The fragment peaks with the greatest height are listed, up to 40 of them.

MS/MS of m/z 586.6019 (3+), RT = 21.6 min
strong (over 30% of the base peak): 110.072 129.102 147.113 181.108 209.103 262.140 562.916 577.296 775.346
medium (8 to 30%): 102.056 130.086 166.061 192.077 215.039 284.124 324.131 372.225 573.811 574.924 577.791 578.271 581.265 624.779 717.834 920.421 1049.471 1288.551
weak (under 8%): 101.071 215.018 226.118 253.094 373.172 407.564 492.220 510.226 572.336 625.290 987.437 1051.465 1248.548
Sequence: AHDSVAQEGQCRVDDK
How sure: 99%
Elemental formula: C69H112N24O28S
Precursor error: +2.3 ppm
Intensity explained: 72%
Cleavages seen: 9 of 15
Protein: Ubiquitin carboxyl-terminal hydrolase isozyme L1 (Uchl1, Q9R0P9)
Residues: 142-157
Termini: one end was not made by the enzyme
Annotated peaks:
147.113	y1
262.140	y2
920.421	y8
1049.471	y9
1248.548	y11
624.779	y11++
717.834	y13++
775.346	y14++
562.916	y15+++
209.103	b2
324.131	b3
510.226	b5
581.265	b6
129.102	y1-H2O
130.086	y1-NH3
492.220	b5-H2O
181.108	a2
253.094	int(HD)
373.172	int(DSVA)
101.071	imm(Q)
102.056	imm(E)
110.072	imm(H)

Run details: The material is from Mus musculus. Experimental condition: strain: C57BL/10J; extract: SDS lysate, MED FASP LysC and trypsin digest. Protease: trypsin. Instrument: Q Exactive HF; fragmentation: HCD.